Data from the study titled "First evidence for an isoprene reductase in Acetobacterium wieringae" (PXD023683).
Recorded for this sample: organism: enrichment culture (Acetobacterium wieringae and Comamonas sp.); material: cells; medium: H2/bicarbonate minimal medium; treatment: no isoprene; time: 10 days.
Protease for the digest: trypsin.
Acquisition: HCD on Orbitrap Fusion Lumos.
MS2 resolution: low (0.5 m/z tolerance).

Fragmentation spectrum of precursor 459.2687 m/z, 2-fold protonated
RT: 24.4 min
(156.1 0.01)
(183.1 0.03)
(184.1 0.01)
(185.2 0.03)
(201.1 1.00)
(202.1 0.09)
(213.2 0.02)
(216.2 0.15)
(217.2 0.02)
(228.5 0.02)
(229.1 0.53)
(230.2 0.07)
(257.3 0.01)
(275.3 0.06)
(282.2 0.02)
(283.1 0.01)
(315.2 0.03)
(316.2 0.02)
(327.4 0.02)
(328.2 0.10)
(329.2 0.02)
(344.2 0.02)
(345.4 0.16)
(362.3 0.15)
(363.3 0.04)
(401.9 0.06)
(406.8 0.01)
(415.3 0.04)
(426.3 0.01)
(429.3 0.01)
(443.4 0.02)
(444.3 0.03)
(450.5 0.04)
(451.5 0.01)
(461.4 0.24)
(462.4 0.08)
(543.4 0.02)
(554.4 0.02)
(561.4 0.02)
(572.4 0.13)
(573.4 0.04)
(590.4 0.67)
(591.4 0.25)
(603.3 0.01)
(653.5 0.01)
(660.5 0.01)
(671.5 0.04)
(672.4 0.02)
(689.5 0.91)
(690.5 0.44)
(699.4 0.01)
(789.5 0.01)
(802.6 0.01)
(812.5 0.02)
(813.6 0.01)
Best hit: DLVEVSKK (0.99)
Mods: none
Chemical formula: C40H72N10O14
Calculated mass: 916.5229 Da
Mass error: -0.1 ppm
Intensity explained: 84%
Cleavages seen: 6 of 7
Residues the ladder does not order: none
Peak identities: 201.1 is a2, 689.5 is y6, 590.4 is y5, 229.1 is b2, 690.5 is y6+i, 591.4 is y5+i, 461.4 is y4, 345.4 is y6^2, 362.3 is y3, 572.4 is y5-H2O, 328.2 is b3, 462.4 is y4+i, 275.3 is y2, 401.9 is y7^2, 450.5 is precursor-H2O^2, 671.5 is y6-H2O, 363.3 is y3+i, 444.3 is y4-NH3